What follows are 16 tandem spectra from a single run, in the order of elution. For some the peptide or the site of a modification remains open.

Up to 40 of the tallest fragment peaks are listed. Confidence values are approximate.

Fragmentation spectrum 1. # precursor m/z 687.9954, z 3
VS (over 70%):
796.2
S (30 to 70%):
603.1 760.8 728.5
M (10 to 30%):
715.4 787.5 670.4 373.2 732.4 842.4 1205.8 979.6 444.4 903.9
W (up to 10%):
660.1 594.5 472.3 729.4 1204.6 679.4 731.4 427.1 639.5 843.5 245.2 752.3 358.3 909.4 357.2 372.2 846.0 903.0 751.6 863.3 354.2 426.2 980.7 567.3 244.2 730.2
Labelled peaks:
- 728.5: y7
- 842.4: y8
- 979.6: y9
- 1204.6: y12
- 603.1: y12^2
- 732.4: y15^2
- 760.8: y16^2
- 796.2: y17^2
- 846.0: y18^2
- 372.2: b4
- 787.5: y17-H2O^2
- 354.2: b4-H2O
- 715.4: a9
- 729.4: y7+i
- 843.5: y8+i
- 980.7: y9+i
Rank 1: GAQDVAGGSN(+0.98)PGAHNPSANLAR
P(correct): 60%
Other candidates: GAQDVAGGSNPGAHN(+0.98)PSANLAR (confidence 20%); GAQDVAGGSNPGAHNPSAN(+0.98)LAR (confidence 5%)
The fragments leave the site open.
Organism: Homo sapiens
Neutral mass: 2060.964 Da

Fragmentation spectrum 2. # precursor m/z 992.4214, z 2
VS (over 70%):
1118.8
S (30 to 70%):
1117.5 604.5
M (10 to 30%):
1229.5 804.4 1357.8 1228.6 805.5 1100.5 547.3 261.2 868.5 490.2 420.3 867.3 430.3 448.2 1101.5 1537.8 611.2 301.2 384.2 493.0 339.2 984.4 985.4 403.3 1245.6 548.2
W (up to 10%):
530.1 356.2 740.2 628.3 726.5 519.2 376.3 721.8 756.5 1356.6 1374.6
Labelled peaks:
- 261.2: y2
- 376.3: y3
- 490.2: y4
- 604.5: y5
- 804.4: y7
- 1117.5: y10
- 1245.6: y11
- 448.2: b4
- 611.2: b5
- 867.3: b7
- 1100.5: y10-NH3
- 1228.6: y11-NH3
- 1356.6: y12-NH3
- 430.3: b4-H2O
- 1101.5: y10-NH3+i
Rank 1: M(+15.99)N(+0.98)GQYQQPTDSLNNDNK
P(correct): 80%
Other candidates: M(+15.99)NGQ(+0.98)YQQPTDSLNNDNK (confidence 15%)
The fragments leave the site open.
Organism: Homo sapiens
Neutral mass: 1982.828 Da

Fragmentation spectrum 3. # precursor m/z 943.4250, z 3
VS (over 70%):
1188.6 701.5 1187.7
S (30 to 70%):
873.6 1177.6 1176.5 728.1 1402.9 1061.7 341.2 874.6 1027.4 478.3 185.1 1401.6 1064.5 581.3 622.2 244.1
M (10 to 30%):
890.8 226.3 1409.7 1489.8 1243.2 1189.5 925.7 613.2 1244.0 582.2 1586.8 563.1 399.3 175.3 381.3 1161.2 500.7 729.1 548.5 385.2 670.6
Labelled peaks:
- 175.3: y1
- 478.3: y4
- 873.6: y8
- 1061.7: y10
- 1176.5: y11
- 1401.6: y13
- 701.5: y13^2
- 728.1: b6
- 1027.4: b9
- 622.2: b11^2
- 670.6: b12^2
- 1409.7: b13-NH3
- 729.1: b6+i
- 874.6: y8+i
Rank 1: SLHEM(+15.99)NPSDQSPSPQDSTGPQLATMR isolated at M+1
P(correct): 75%
Other candidates: SLHEM(+15.99)NPSDQ(+0.98)SPSPQDSTGPQLATMR (confidence 10%); another sequence or form (confidence 15%)
The extra dalton could be deamidation or an isotope peak.
Organism: Homo sapiens
Neutral mass: 2827.253 Da (M+1 peak)

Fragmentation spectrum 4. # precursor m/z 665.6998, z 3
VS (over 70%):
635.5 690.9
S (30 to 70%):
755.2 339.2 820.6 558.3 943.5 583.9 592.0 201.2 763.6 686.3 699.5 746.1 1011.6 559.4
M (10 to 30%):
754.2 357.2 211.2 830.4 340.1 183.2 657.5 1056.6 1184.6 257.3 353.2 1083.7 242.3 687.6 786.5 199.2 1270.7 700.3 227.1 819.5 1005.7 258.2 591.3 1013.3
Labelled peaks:
- 558.3: y6
- 686.3: y7
- 591.3: y12^2
- 819.5: y16^2
- 357.2: b3
- 754.2: y15-H2O^2
- 211.2: b2-H2O
- 339.2: b3-H2O
- 201.2: a2
Rank 1: EVQLQQSGPELVKPGASVK isolated at M+1
P(correct): 15%
Other candidates: EVQLQQ(+0.98)SGPELVKPGASVK (confidence 10%); another sequence or form (confidence 75%)
The extra dalton could be deamidation or an isotope peak.
Neutral mass: 1994.078 Da (M+1 peak)

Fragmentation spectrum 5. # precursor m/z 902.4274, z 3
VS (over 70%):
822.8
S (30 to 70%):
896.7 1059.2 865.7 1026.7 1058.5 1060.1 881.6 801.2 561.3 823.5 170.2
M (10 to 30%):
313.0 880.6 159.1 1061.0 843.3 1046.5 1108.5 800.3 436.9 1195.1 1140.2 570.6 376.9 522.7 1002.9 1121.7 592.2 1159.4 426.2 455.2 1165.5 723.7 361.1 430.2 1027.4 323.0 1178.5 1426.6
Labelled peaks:
- 1108.5: y10
- 1165.5: y11
- 822.8: y17^2
- 1058.5: y22^2
- 1140.2: y23^2
- 426.2: b4
- 800.3: b7
- 1426.6: b15
- 561.3: a5
- 865.7: y18^2 or y7
Rank 1: LPNTYPNSSSPGPGGLGGSVHYATM(+15.99)AR isolated at M+1
P(correct): 75%
Other candidates: LPNTYPN(+0.98)SSSPGPGGLGGSVHYATM(+15.99)AR (confidence 5%); another sequence or form (confidence 20%)
The extra dalton could be deamidation or an isotope peak.
Organism: Homo sapiens
Neutral mass: 2704.260 Da (M+1 peak)

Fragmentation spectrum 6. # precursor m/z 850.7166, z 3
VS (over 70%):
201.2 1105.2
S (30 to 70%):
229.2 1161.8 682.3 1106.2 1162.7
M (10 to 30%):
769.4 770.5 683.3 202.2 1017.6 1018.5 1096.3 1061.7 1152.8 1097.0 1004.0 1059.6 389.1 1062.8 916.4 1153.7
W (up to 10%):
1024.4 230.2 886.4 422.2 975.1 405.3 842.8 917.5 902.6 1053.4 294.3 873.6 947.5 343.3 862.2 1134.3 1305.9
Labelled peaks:
- 294.3: y2
- 422.2: y3
- 682.3: y5
- 769.4: y6
- 916.4: y7
- 1017.6: y8
- 1004.0: y17^2
- 1061.7: y18^2
- 1105.2: y19^2
- 1161.8: y20^2
- 229.2: b2
- 405.3: y3-NH3
- 201.2: a2
- 917.5: y7+i
Rank 1: DILSDN(+0.98)SGREDSENTFSPYQFK
P(correct): 50%
Other candidates: DILSDNSGREDSEN(+0.98)TFSPYQFK (confidence 35%); another sequence or form (confidence 15%)
The fragments leave the site open.
Organism: Homo sapiens
Neutral mass: 2549.128 Da

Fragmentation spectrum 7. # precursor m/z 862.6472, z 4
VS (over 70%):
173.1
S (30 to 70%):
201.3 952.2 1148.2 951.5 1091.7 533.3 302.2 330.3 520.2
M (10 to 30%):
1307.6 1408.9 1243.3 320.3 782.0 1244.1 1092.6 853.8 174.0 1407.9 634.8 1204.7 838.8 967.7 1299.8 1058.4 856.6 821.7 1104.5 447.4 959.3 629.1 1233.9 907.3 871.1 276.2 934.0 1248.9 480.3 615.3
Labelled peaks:
- 533.3: y4
- 1104.5: y9
- 838.8: y14^2
- 951.5: y16^2
- 634.8: y16^3
- 959.3: b8
- 480.3: b8^2
- 1058.4: b9
- 856.6: b22^3
- 1091.7: b28^3
Rank 1: VSNTQYHEVMNLEPENTLDQHSFSLPTC(+57.02)R isolated at M+1
P(correct): 70%
Other candidates: VSNTQYHEVMNLEPENTLDQ(+0.98)HSFSLPTC(+57.02)R (confidence 15%); another sequence or form (confidence 15%)
The extra dalton could be deamidation or an isotope peak.
Neutral mass: 3446.560 Da (M+1 peak)

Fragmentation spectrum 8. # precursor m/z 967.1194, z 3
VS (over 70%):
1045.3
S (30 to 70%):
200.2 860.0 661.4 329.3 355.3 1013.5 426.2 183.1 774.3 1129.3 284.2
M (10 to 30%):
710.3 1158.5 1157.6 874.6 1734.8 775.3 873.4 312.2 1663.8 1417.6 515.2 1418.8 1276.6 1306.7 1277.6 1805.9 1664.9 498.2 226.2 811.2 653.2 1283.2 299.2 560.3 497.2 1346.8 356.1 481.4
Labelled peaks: -
Rank 1: no confident match
Neutral mass: 2898.336 Da

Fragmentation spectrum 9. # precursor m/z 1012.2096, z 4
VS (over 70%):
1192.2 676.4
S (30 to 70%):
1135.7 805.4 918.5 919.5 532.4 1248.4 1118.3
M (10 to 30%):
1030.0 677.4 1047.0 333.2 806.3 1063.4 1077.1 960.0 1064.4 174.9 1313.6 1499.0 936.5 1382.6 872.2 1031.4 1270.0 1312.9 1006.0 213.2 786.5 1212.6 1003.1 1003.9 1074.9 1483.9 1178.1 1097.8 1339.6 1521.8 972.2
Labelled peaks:
- 174.9: y1
- 676.4: y6
- 805.4: y7
- 918.5: y8
- 1031.4: y9
- 1118.3: y10
- 936.5: b15^2
- 972.2: b16^2
- 1135.7: b19^2
- 1192.2: b20^2
- 1248.4: b21^2
- 1313.6: b22^2
- 1006.0: b26^3
- 213.2: b2-NH3
- 1499.0: b26-H2O^2
- 677.4: y6+i
- 806.3: y7+i
Rank 1: TQQFFDEAELHHQQ(+0.98)MADPDLLEESSSLLEPSEMGR
P(correct): 45%
Other candidates: TQQFFDEAELHHQQMADPDLLEESSSLLEPSEMGR isolated at M+1 (confidence 15%); TQQFFDEAELHHQ(+0.98)QMADPDLLEESSSLLEPSEMGR (confidence 10%); TQQ(+0.98)FFDEAELHHQQMADPDLLEESSSLLEPSEMGR (confidence 10%); another sequence or form (confidence 20%)
Neutral mass: 4044.809 Da

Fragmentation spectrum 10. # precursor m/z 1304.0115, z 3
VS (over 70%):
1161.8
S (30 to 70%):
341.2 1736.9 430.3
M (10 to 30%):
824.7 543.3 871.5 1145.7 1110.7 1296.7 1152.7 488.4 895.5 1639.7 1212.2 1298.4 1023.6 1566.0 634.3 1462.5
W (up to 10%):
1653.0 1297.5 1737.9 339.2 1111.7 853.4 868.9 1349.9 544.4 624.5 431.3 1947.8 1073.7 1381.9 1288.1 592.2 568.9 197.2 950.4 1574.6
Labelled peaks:
- 430.3: y4
- 543.3: y5
- 824.7: y8
- 895.5: y9
- 1023.6: y10
- 1110.7: y11
- 1296.7: y13
- 1653.0: y17
- 634.3: b5
- 1947.8: b19
- 431.3: y4+i
- 544.4: y5+i
- 1111.7: y11+i
- 1297.5: y13+i
Rank 1: EDLYLEPQVGHDPAGPAASPVLADGLSVSQAPAILPVSK isolated at M+1
P(correct): 80%
Other candidates: EDLYLEPQ(+0.98)VGHDPAGPAASPVLADGLSVSQAPAILPVSK (confidence 5%); another sequence or form (confidence 15%)
The extra dalton could be deamidation or an isotope peak.
Organism: Homo sapiens
Neutral mass: 3909.013 Da (M+1 peak)

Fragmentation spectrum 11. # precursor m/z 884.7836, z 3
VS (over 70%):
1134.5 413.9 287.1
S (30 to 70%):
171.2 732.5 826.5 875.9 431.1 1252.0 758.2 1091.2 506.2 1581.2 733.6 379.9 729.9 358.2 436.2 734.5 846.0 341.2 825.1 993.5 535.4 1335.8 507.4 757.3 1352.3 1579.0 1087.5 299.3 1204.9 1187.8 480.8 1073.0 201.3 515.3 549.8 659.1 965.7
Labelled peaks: -
Rank 1: unknown
Neutral mass: 2651.329 Da

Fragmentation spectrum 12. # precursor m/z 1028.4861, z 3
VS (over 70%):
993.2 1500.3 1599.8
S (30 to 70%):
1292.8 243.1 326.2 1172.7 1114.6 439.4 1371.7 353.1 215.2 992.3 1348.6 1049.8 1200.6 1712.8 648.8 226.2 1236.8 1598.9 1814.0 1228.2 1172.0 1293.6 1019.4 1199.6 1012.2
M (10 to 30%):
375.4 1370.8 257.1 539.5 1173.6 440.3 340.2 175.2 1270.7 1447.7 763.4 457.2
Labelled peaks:
- 175.2: y1
- 375.4: y3
- 763.4: y12^2
- 992.3: y16^2
- 1114.6: y18^2
- 1172.0: y19^2
- 1292.8: y21^2
- 243.1: b2
- 1200.6: b10
- 353.1: b3-H2O
- 215.2: a2
Rank 1: EIQQLQDMITQNDDDVFFRELEAER isolated at M+1
P(correct): 60%
Other candidates: EIQQLQ(+0.98)DMITQNDDDVFFRELEAER (confidence 15%); another sequence or form (confidence 25%)
Neutral mass: 3082.436 Da (M+1 peak)

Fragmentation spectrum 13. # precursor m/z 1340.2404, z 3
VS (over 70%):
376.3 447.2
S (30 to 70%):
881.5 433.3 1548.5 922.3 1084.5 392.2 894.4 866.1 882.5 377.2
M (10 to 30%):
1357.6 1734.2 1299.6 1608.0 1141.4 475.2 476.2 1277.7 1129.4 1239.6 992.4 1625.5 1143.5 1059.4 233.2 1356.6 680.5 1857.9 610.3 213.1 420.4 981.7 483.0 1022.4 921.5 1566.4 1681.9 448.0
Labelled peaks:
- 610.3: y10^2
- 1356.6: y11
- 866.1: b8
Rank 1: LESGDC(+57.02)FGVLDC(+57.02)EWC(+57.02)MVDSDGKTHLDKPYC(+57.02)APQK isolated at M+1
P(correct): 20%
Other candidates: LESGDC(+57.02)FGVLDC(+57.02)EWC(+57.02)MVDSDGKTHLDKPYC(+57.02)APQ(+0.98)K (confidence 20%); another sequence or form (confidence 60%)
The extra dalton could be deamidation or an isotope peak.
Neutral mass: 4017.699 Da (M+1 peak)

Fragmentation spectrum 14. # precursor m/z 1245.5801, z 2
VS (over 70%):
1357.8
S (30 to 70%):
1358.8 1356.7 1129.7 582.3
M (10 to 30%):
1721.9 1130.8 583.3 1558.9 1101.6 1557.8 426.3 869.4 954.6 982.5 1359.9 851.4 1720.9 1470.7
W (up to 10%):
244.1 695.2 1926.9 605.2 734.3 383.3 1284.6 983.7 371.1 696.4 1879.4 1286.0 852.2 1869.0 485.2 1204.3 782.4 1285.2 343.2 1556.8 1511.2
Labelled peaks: -
Rank 1: no peptide assigned
Neutral mass: 2489.146 Da

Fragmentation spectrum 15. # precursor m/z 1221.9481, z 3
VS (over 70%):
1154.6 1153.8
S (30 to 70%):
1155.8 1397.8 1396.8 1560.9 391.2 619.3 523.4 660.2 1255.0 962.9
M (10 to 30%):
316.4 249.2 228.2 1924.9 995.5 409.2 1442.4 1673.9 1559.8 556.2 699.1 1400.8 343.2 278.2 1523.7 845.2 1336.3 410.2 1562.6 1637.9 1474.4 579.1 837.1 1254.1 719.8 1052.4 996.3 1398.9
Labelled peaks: -
Rank 1: no reliable match
Neutral mass: 3662.822 Da

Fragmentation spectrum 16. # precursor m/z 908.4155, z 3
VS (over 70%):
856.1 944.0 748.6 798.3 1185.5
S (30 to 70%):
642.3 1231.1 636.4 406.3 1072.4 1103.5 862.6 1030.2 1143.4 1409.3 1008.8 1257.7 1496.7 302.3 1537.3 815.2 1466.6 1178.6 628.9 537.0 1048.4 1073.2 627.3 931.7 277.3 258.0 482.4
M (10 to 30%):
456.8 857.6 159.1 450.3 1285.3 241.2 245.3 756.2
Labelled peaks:
- 406.3: y4
- 636.4: y6
- 856.1: y8
- 1103.5: y10
- 1466.6: y13
- 1072.4: b10
- 1185.5: b11
- 628.9: b12^2
- 1231.1: b23^2
- 537.0: y5 or b10^2
Rank 1: RGEIGLTSEEIASFEC(+57.02)SGYVMSGSR isolated at M+1
P(correct): 80%
Other candidates: another sequence or form (confidence 20%)
Neutral mass: 2722.225 Da (M+1 peak)

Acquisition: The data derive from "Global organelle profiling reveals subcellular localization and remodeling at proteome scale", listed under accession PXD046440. The study covers Homo sapiens and Human coronavirus OC43. Conditions of this sample: strain: HEK293; material: cells. The protease used was trypsin. Fragment spectra were generated by HCD and measured on Orbitrap Fusion Lumos. Fragments were measured at unit resolution, so match them within 0.5 m/z.